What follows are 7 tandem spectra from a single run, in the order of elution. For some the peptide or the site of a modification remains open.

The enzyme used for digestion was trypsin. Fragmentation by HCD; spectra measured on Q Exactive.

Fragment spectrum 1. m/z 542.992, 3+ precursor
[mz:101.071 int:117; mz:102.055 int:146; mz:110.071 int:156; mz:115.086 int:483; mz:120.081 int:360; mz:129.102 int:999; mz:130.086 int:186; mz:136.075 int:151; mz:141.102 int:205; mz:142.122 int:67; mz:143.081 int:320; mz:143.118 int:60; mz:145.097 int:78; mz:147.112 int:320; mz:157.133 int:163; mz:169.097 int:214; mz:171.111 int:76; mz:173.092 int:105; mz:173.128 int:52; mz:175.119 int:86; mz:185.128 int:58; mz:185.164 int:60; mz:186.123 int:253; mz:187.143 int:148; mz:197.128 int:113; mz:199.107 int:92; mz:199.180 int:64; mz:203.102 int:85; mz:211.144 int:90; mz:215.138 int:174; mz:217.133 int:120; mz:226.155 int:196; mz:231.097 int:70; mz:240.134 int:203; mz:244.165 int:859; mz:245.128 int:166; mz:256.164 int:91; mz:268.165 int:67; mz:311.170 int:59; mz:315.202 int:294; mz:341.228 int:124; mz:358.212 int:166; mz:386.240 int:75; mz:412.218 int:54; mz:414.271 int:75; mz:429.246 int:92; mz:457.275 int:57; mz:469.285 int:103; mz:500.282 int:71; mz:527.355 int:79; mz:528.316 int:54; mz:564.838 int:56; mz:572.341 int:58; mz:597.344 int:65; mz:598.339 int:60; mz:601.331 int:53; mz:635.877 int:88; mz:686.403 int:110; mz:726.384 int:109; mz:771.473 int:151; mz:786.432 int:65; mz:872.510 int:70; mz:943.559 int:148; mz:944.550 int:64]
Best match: AAITAAK(+57.02)ATPFIVAPK
Conf.: 0.90
Theoretical neutral mass: 1625.9505 Da; Intensity explained: 55%
Fragment annotation: 147.11 -> y1 | 244.17 -> y2 | 315.20 -> y3 | 414.27 -> y4 | 527.36 -> y5 | 771.47 -> y7 | 386.24 -> y7 2+ | 943.56 -> y9 | 564.84 -> y10 2+ | 635.88 -> y12 2+ | 686.40 -> y13 2+ | 143.08 -> b2 | 256.16 -> b3 | 129.10 -> y1-H2O | 130.09 -> y1-NH3 | 226.16 -> y2-H2O | 598.34 -> b12-H2O 2+ | 115.09 -> a2 | 268.17 -> int(VAP) | 358.21 -> int(PFI) | 429.25 -> int(TAAK(+57.02)) | 528.32 -> int(PFIVA) | 120.08 -> immonium F

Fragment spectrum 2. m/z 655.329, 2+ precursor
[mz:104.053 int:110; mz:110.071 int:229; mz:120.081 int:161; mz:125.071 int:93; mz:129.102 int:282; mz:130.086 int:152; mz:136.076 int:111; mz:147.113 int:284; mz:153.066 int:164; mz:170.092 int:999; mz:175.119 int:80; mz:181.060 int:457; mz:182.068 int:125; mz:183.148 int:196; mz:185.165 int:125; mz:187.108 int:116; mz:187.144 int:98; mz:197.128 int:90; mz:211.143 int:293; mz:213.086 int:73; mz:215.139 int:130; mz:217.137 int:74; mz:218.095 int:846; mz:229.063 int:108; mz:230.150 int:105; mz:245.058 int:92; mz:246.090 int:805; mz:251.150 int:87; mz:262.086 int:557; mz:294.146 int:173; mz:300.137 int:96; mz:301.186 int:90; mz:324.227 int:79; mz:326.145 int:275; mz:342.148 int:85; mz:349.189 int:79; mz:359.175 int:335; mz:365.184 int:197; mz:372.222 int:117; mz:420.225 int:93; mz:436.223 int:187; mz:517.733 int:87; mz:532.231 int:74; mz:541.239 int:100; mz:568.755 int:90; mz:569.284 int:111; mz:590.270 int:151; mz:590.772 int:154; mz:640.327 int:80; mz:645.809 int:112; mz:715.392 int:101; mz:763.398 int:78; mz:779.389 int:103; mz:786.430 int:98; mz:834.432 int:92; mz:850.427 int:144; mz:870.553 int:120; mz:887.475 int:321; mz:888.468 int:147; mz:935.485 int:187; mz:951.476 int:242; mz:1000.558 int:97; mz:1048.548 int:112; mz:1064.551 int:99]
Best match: NMITATELAAM(+15.99)K
Conf.: 0.99
Theoretical neutral mass: 1308.6418 Da; Intensity explained: 43%
Fragment annotation: 147.11 -> y1 | 294.15 -> y2 | 365.18 -> y3 | 436.22 -> y4 | 779.39 -> y7 | 850.43 -> y8 | 951.48 -> y9 | 1064.55 -> y10 | 246.09 -> b2 | 359.18 -> b3 | 129.10 -> y1-H2O | 130.09 -> y1-NH3 | 230.15 -> y2-CH4SO | 301.19 -> y3-CH4SO | 372.22 -> y4-CH4SO | 715.39 -> y7-CH4SO | 786.43 -> y8-CH4SO | 887.48 -> y9-CH4SO | 1000.56 -> y10-CH4SO | 229.06 -> b2-NH3 | 342.15 -> b3-NH3 | 218.10 -> a2 | 104.05 -> immonium M

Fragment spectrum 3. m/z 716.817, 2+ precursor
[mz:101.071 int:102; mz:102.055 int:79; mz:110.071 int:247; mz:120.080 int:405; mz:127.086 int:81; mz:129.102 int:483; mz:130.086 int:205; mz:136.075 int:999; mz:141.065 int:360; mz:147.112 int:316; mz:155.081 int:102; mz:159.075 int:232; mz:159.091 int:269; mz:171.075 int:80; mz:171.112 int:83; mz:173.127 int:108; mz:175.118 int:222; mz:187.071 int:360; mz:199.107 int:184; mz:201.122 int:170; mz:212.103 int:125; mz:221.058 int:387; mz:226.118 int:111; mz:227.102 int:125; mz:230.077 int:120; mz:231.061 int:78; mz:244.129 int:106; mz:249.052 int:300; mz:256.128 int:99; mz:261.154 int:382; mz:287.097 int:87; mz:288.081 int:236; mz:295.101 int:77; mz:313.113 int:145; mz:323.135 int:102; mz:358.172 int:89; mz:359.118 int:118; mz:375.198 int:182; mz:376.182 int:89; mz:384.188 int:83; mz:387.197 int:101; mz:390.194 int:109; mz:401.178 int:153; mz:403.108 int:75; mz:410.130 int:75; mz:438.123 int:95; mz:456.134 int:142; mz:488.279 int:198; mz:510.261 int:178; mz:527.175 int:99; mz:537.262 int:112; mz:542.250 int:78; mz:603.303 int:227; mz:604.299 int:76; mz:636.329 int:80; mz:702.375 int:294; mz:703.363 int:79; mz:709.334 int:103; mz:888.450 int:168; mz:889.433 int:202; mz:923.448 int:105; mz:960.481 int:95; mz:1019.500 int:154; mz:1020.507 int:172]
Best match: ADN(+0.98)GDAWVDINNK
Conf.: 0.98
Theoretical neutral mass: 1431.6266 Da; Intensity explained: 38%
Fragment annotation: 147.11 -> y1 | 261.15 -> y2 | 375.20 -> y3 | 488.28 -> y4 | 603.30 -> y5 | 702.38 -> y6 | 888.45 -> y7 | 187.07 -> b2 | 359.12 -> b4 | 129.10 -> y1-H2O | 130.09 -> y1-NH3 | 244.13 -> y2-NH3 | 358.17 -> y3-NH3 | 456.13 -> b5-H2O | 527.18 -> b6-H2O | 159.08 -> a2 | 288.08 -> int(DN(+0.98)G) | 401.18 -> int(WVD) | 403.11 -> int(DN(+0.98)GD) | 159.09 -> immonium W

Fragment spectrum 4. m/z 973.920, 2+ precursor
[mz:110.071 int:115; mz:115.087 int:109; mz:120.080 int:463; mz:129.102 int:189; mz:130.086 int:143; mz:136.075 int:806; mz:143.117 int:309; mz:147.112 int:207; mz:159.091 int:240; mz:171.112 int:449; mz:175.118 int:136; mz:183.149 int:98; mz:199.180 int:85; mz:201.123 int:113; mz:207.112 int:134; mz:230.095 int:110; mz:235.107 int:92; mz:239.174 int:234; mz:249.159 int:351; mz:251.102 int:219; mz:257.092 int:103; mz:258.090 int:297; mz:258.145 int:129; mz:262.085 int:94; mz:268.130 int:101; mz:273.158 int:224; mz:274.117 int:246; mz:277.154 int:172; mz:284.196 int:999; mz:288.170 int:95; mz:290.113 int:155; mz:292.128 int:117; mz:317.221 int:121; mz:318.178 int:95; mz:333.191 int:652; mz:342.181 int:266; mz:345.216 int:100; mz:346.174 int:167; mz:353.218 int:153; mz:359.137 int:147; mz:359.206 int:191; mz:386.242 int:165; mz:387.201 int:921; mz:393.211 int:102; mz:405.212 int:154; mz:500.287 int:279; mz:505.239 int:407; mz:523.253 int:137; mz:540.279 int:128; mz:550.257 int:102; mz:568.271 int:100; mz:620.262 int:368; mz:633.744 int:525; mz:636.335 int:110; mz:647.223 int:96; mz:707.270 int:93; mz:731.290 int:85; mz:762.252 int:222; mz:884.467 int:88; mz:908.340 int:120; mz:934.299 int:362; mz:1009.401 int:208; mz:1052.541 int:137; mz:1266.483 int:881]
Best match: GLIYSFPC(+57.02)TC(+57.02)QN(+0.98)GDWK
Conf.: 0.99
Theoretical neutral mass: 1945.8339 Da; Intensity explained: 59%
Fragment annotation: 147.11 -> y1 | 333.19 -> y2 | 505.24 -> y4 | 620.26 -> y5 | 1009.40 -> y8 | 1266.48 -> y10 | 633.74 -> y10 2+ | 171.11 -> b2 | 284.20 -> b3 | 129.10 -> y1-H2O | 130.09 -> y1-NH3 | 731.29 -> y6-NH3 | 143.12 -> a2 | 207.11 -> int(SF-CO) | 230.10 -> int(PC(+57.02)-CO) | 235.11 -> int(SF) | 249.16 -> int(IY-CO) | 251.10 -> int(YS) | 258.09 -> int(PC(+57.02)) | 262.09 -> int(C(+57.02)T) | 277.15 -> int(IY) | 359.14 -> int(PC(+57.02)T) | 647.22 -> int(PC(+57.02)TC(+57.02)Q) | 762.25 -> int(PC(+57.02)TC(+57.02)QN(+0.98)) | 120.08 -> immonium F | 136.08 -> immonium Y | 159.09 -> immonium W

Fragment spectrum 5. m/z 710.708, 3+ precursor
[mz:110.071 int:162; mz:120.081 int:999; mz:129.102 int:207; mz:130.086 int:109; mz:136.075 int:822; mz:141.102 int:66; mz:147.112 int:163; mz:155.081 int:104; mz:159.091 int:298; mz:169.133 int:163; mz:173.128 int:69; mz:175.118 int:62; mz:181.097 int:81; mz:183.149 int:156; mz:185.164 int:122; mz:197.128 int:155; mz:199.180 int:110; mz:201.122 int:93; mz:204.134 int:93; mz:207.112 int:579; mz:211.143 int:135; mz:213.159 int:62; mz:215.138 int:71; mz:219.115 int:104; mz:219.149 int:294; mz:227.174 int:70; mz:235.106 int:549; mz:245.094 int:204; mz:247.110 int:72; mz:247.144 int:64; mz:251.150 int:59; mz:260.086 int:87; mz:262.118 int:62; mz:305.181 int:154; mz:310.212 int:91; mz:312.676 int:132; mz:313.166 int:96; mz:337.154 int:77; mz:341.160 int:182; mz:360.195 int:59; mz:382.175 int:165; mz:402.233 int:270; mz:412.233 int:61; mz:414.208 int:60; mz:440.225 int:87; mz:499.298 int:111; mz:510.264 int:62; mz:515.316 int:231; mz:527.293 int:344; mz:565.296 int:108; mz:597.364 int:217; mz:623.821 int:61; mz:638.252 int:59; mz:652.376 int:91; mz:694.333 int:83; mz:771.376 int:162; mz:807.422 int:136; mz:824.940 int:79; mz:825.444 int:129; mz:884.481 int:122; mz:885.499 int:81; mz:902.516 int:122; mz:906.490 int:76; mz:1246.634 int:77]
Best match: YAFVSGDFNLIHLHPLSAK selected as M+1
Conf.: 0.80
Also possible: YAFVSGDFN(+0.98)LIHLHPLSAK, 0.05
Fragment annotation, taking the likeliest candidate: 147.11 -> y1 | 305.18 -> y3 | 515.32 -> y5 | 652.38 -> y6 | 902.52 -> y8 | 824.94 -> y15 2+ | 235.11 -> b2 | 382.18 -> b3 | 129.10 -> y1-H2O | 130.09 -> y1-NH3 | 201.12 -> y2-NH3 | 885.50 -> y8-NH3 | 499.30 -> y9-H2O 2+ | 207.11 -> a2 | 183.15 -> int(PL-CO) | 199.18 -> int(LI-CO) | 211.14 -> int(PL) | 219.15 -> int(FV-CO) | 227.17 -> int(LI) | 247.14 -> int(FV) | 251.15 -> int(IH) | 260.09 -> int(SGD) | 262.12 -> int(FN) | 110.07 -> immonium H | 120.08 -> immonium F | 136.08 -> immonium Y | 825.44 -> y15 2+ M+1

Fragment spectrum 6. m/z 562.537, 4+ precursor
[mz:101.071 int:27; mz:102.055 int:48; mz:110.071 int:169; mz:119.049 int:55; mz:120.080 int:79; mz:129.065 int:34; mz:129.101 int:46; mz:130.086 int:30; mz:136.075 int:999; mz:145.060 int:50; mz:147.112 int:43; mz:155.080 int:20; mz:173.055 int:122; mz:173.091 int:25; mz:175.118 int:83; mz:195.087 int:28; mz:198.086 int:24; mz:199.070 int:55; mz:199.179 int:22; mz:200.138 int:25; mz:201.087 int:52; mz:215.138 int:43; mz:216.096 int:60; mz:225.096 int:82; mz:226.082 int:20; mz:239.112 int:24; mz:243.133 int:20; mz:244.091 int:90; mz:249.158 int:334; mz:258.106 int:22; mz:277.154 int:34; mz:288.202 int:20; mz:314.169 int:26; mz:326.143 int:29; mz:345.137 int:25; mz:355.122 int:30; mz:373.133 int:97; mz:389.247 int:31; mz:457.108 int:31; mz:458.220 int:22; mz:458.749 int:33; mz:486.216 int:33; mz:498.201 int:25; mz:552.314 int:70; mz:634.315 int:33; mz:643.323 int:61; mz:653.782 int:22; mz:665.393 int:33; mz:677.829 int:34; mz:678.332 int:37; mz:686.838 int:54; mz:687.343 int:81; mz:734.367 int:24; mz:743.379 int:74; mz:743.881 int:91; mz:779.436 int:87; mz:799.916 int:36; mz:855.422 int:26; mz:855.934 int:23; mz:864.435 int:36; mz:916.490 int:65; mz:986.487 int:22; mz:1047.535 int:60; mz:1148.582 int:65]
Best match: LYN(+0.98)GAEILSHTMHNLYTLR
Conf.: 0.70
Also possible: LYNGAEILSHTMHNLYTLR selected as M+1, 0.20
Fragment annotation, taking the likeliest candidate: 175.12 -> y1 | 288.20 -> y2 | 389.25 -> y3 | 552.31 -> y4 | 665.39 -> y5 | 779.44 -> y6 | 916.49 -> y7 | 458.75 -> y7 2+ | 1047.54 -> y8 | 1148.58 -> y9 | 643.32 -> y10 2+ | 686.84 -> y11 2+ | 743.38 -> y12 2+ | 799.92 -> y13 2+ | 864.44 -> y14 2+ | 277.15 -> b2 | 634.32 -> y10-H2O 2+ | 677.83 -> y11-H2O 2+ | 678.33 -> y11-NH3 2+ | 734.37 -> y12-H2O 2+ | 855.93 -> y14-NH3 2+ | 249.16 -> a2 | 101.07 -> int(GA-CO) | 129.07 -> int(GA) | 145.06 -> int(N(+0.98)G-CO) | 173.06 -> int(N(+0.98)G) | 173.09 -> int(AE-CO) | 201.09 -> int(AE) | 215.14 -> int(TL) | 225.10 -> int(SH) | 239.11 -> int(HT) | 243.13 -> int(EI) | 244.09 -> int(N(+0.98)GA) | 258.11 -> int(GAE) | 314.17 -> int(AEI) | 326.14 -> int(SHT) | 373.13 -> int(N(+0.98)GAE) | 102.06 -> immonium E | 110.07 -> immonium H | 136.08 -> immonium Y | 687.34 -> y11 2+ M+1 | 743.88 -> y12 2+ M+1

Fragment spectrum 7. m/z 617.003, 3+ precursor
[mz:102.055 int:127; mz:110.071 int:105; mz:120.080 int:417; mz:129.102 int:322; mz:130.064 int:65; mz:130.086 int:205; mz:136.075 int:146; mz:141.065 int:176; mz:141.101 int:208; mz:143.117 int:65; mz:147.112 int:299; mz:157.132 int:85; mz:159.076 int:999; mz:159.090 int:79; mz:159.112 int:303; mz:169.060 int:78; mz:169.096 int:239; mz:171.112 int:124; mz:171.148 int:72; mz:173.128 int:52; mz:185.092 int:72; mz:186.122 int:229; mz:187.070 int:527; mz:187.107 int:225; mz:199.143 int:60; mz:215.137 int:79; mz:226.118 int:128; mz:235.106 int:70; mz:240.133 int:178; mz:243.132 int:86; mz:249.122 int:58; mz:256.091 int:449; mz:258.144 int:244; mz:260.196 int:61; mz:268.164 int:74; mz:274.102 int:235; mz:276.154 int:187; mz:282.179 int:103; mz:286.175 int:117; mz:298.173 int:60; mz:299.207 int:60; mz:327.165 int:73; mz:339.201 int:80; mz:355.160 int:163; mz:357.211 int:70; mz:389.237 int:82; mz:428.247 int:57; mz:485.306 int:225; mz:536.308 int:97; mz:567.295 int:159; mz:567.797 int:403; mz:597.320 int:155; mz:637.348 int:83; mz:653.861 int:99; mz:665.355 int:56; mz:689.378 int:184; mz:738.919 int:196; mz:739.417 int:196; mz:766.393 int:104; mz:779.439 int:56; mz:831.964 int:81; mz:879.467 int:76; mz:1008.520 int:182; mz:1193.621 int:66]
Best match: DASVVALK(+57.02)EIETFIEK
Conf.: 0.90
Theoretical neutral mass: 1847.9880 Da; Intensity explained: 73%
Fragment annotation: 147.11 -> y1 | 276.15 -> y2 | 389.24 -> y3 | 536.31 -> y4 | 637.35 -> y5 | 766.39 -> y6 | 879.47 -> y7 | 1008.52 -> y8 | 1193.62 -> y9 | 597.32 -> y9 2+ | 653.86 -> y10 2+ | 689.38 -> y11 2+ | 738.92 -> y12 2+ | 831.96 -> y14 2+ | 187.07 -> b2 | 274.10 -> b3 | 129.10 -> y1-H2O | 130.09 -> y1-NH3 | 258.14 -> y2-H2O | 779.44 -> y13-H2O 2+ | 169.06 -> b2-H2O | 256.09 -> b3-H2O | 355.16 -> b4-H2O | 159.08 -> a2 | 143.12 -> int(VA-CO) | 159.11 -> int(SV-CO) | 169.10 -> int(SV-H2O) | 171.11 -> int(VA) | 171.15 -> int(VV-CO) | 187.11 -> int(SV) | 199.14 -> int(VV) | 215.14 -> int(EI-CO) | 243.13 -> int(EI) | 249.12 -> int(TF) | 268.16 -> int(SVV-H2O) | 286.18 -> int(SVV) | 299.21 -> int(LK(+57.02)) | 357.21 -> int(ASVV) | 428.25 -> int(LK(+57.02)E) | 102.06 -> immonium E | 120.08 -> immonium F | 739.42 -> y12 2+ M+1